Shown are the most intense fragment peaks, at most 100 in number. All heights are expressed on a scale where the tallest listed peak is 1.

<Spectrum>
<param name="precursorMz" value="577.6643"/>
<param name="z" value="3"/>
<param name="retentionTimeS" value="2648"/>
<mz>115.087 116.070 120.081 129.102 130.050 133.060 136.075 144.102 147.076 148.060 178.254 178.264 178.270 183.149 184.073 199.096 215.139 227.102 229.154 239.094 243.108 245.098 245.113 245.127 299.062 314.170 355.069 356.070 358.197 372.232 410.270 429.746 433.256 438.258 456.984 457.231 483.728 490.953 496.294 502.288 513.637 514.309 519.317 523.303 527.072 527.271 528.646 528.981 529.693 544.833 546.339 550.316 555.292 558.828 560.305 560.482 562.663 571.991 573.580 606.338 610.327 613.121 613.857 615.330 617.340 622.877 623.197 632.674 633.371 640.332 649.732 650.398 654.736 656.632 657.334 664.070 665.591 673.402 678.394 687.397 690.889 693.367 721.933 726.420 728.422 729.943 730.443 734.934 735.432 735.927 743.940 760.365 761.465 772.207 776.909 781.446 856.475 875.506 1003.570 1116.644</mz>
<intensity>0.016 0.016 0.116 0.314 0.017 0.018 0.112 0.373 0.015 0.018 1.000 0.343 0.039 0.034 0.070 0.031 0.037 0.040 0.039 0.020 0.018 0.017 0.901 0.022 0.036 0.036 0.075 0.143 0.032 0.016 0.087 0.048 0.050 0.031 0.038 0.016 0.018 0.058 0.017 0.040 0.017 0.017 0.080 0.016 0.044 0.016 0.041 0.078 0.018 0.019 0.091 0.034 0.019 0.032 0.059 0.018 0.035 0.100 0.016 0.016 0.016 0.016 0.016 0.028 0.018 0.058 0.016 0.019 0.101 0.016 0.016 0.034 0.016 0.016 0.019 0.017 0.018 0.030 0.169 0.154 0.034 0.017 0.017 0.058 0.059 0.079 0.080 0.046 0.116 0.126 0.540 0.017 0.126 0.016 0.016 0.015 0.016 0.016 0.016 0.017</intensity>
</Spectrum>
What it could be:
  RLYLSKNQLKELPE - 0.99
Chemical formula: C78H131N21O23; Monoisotopic mass: 1729.9727 Da; Error: -0.9 ppm; Share of listed intensity explained: 41%; Organism: Homo sapiens
What each peak is: 130.050 = y1-H2O, 136.075 = Imm-Y, 148.060 = y1, 227.102 = y2-H2O, 243.108 = int NQ, 245.113 = y2, 358.197 = y3, 372.232 = b6-H2O^2, 429.746 = b7-NH3^2, 433.256 = b3, 438.258 = b7^2, 502.288 = b8^2, 546.339 = b4, 550.316 = b9-NH3^2, 558.828 = b9^2, 571.991 = parent-NH3^3, 615.330 = y5, 622.877 = b10^2, 633.371 = b5, 678.394 = b11-H2O^2, 687.397 = b11^2, 728.422 = y6, 734.934 = b12-H2O^2, 735.432 = b12-NH3^2, 743.940 = b12^2, 761.465 = b6, 856.475 = y7, 875.506 = b7, 1003.570 = b8, 1116.644 = b9

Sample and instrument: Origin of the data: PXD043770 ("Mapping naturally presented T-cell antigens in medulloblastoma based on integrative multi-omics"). Species sampled: Homo sapiens. Protease: none. Data were collected with HCD fragmentation on Orbitrap Fusion Lumos.